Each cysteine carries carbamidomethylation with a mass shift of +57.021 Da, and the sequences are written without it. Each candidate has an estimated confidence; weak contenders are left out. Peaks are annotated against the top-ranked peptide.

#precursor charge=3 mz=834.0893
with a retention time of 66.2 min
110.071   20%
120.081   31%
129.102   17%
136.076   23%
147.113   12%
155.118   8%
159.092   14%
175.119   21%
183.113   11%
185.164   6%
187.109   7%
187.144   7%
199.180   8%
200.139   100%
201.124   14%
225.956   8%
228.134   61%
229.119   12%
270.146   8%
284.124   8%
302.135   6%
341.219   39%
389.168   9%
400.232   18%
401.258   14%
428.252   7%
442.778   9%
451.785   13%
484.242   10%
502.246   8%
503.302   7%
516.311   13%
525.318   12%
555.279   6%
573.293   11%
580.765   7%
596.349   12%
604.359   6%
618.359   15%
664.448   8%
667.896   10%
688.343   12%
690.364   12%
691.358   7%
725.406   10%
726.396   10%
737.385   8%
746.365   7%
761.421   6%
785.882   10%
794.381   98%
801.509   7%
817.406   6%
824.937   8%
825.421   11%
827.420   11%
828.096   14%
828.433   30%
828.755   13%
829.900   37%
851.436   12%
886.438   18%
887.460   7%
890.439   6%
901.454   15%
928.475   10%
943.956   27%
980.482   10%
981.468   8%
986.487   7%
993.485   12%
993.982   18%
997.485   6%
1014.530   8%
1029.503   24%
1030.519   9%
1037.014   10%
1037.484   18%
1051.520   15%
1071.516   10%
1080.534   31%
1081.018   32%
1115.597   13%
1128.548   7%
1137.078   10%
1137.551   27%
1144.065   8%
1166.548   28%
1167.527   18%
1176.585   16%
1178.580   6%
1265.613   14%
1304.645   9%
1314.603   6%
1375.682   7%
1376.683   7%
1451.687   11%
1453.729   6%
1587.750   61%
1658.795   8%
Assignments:
110.07  immonium H
120.08  immonium F
159.09  immonium W
175.12  y1
183.11  internal LS-18
187.11  internal SV
200.14  a2
201.12  internal LS
228.13  b2
229.12  internal DL
284.12  internal APD
302.14  internal SVD
341.22  b3
389.17  internal SSVD
428.25  b4
596.35  b6-18
688.34  y11^2
690.36  y5
785.88  y13-17^2
794.38  y13^2
827.42  y6
828.10  precursor-18^3
828.43  precursor-18^3+i
829.90  y14^2
886.44  y15^2
928.48  y7
943.96  y16^2
993.49  y17^2
993.98  y17^2+i
1029.50  y8
1037.01  y18^2
1071.52  y19-18^2
1080.53  y19^2
1128.55  y20-17^2
1137.08  y20^2
1176.59  y9
1304.65  y10
1375.68  y11
1376.68  y11+i
1453.73  b14-18
1587.75  y13
1658.80  y14
Interpretation: NLLSSVDLAPDAQFTTHSWIER
How sure: 99%
Alternative assignments: none found
Formula: C111H170N30O36; Error: +2.7 ppm; Matched intensity: 58%; Bonds covered: 16 of 21; Measured neutral mass: 2499.246 Da; Stretches of unproven order: N1-L2, P10-D11, S18-E21

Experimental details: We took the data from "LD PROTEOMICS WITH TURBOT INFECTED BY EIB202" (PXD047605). Origin (species): Scophthalmus maximus. Experimental condition: material: liver lipid droplets; time: 48 hours post-injection; treatment: PBS injection (control). Proteins were proteolysed with trypsin. Fragmentation by HCD; spectra measured on Q Exactive HF.